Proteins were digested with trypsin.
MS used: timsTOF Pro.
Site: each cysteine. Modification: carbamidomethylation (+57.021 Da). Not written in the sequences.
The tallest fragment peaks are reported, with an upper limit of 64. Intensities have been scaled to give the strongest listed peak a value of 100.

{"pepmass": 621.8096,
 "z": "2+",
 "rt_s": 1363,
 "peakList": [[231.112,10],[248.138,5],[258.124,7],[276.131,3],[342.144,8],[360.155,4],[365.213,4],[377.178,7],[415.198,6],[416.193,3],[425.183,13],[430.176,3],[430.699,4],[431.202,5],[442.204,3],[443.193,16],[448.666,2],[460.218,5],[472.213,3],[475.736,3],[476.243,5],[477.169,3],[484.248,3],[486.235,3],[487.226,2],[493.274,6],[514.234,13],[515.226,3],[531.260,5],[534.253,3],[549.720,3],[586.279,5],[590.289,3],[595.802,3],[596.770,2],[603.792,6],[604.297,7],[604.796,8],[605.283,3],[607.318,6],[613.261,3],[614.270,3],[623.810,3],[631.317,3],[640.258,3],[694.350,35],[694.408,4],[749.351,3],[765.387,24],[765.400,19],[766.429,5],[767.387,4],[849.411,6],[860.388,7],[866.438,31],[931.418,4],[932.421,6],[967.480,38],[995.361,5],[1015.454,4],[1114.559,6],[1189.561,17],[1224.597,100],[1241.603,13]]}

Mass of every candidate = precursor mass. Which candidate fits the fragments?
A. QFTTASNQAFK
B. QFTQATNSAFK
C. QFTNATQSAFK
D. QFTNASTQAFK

A; QFTTASNQAFK.

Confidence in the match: 0.99
Matched peaks: 248.138 [a2]; 258.124 [b2-H2O]; 276.131 [b2]; 360.155 [b3-NH3]; 365.213 [y3]; 377.178 [b3]; 460.218 [b4-H2O]; 475.736 [y9-NH3++]; 476.243 [y4-NH3]; 484.248 [y9++]; 493.274 [y4]; 531.260 [b5-H2O]; 590.289 [y5-NH3]; 607.318 [y5]; 694.350 [y6]; 765.387 [y7]; 849.411 [y8-NH3]; 860.388 [b8-H2O]; 866.438 [y8]; 931.418 [b9-H2O]; 932.421 [b9-NH3]; 967.480 [y9]; 1114.559 [y10]